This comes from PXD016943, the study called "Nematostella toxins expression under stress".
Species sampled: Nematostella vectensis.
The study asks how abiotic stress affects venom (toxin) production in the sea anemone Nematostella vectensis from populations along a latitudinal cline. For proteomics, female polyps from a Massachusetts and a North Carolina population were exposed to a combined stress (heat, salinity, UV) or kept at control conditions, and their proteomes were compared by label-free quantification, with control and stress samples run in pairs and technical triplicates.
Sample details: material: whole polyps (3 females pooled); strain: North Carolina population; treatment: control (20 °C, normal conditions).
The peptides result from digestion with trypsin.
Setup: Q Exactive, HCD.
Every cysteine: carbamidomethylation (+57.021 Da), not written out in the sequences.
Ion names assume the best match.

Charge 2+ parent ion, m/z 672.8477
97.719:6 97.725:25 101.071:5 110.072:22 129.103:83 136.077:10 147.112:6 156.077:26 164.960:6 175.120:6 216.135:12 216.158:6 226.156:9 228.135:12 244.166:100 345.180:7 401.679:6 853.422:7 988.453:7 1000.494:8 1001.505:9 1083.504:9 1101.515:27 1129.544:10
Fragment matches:
147.112 → y1 +K
244.166 → y2 +P
1000.494 → y8
1129.544 → y9 +E
216.135 → b2 +SK
345.180 → b3 +E
988.453 → b8
1101.515 → b9 +L
129.103 → y1-H2O
226.156 → y2-H2O
1083.504 → b9-H2O
110.072 → imm H
1001.505 → y8 iso1
Leading candidate: SKEFHEETLPK
Estimated confidence: 99%
Modified residues: none; Molecular formula: C60H93N15O20; Calculated mass: 1343.6721 Da; Backbone bonds with an ion: 5 of 10; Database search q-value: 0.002; Protein match: Glutathione transferase (NEMVEDRAFT_v1g192646, A7SR87); Protein positions: 122-132; Organism: Nematostella vectensis